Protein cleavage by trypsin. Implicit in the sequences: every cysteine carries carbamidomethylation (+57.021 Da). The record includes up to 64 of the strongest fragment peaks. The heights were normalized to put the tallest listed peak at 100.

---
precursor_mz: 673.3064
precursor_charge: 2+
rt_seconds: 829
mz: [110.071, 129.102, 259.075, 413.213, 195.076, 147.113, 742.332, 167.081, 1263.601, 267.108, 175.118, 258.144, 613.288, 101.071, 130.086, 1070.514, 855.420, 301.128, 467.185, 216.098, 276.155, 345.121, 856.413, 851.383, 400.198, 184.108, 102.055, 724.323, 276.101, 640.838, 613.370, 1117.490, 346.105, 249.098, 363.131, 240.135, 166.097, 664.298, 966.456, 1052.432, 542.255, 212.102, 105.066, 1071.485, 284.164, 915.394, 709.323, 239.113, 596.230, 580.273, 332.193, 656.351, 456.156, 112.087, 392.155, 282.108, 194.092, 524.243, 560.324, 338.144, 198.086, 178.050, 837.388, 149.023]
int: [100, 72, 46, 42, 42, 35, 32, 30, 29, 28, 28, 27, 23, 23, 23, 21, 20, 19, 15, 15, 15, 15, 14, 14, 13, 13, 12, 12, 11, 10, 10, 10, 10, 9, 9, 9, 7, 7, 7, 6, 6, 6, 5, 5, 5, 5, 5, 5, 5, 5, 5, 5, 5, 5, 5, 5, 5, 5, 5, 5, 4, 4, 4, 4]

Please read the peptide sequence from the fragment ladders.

Given a precursor m/z of 673.3064 and a charge of 2+, the neutral mass equals 1344.598 Da.

y fragments, read from the C-terminus, starting with one water and one proton (19.018):
y1 147.113: +128.095 = K
y2 276.155: +129.042 = E
y3 413.213: +137.058 = H
y4 542.255: +129.042 = E
y5 613.288: +71.033 = A
y6 742.332: +129.044 = E
y7 855.420: +113.088 = L/I
y9 1070.514: +215.094 = a gap that could be N + T, or Q + S
How far from the last y ion to MH+? 275.09 = a gap that could be M(+15.99) + Q

b fragments, read from the N-terminus, starting with one proton (1.007):
b2 276.101: +275.094 = a gap that could be M(+15.99) + Q
b3 363.131: +87.030 = S

The complement of y 855.420 lies 128.06 from b 363.131: Q

So far the sequence reads <275.094>SQLEAEHEK, with masses in place of the unread parts. I and L are not distinguished.

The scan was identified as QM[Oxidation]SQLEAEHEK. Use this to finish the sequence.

275.094: QM[Oxidation], 275.094 by calculation
Peptide mass: 1344.598 Da (calculated).

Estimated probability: 0.99
Assignments: [(110.071, "immonium H"), (129.102, "y1-H2O"), (259.075, "b2-NH3"), (413.213, "y3"), (147.113, "y1"), (742.332, "y6"), (267.108, "internal EH"), (258.144, "y2-H2O"), (613.288, "y5"), (101.071, "a1"), (130.086, "y1-NH3"), (1070.514, "y9"), (855.420, "y7"), (467.185, "internal EAEH"), (216.098, "internal SQ"), (276.155, "y2"), (345.121, "b3-H2O"), (102.055, "immonium E"), (724.323, "y6-H2O"), (276.101, "b2"), (346.105, "b3-NH3"), (249.098, "internal EH-H2O"), (363.131, "b3"), (664.298, "p-H2O²⁺"), (966.456, "y8-NH3"), (1052.432, "b9-H2O"), (542.255, "y4"), (212.102, "b2-CH4SO"), (915.394, "b8-H2O"), (239.113, "internal EH-CO"), (524.243, "y4-H2O"), (338.144, "internal AEH"), (198.086, "internal SQ-H2O")]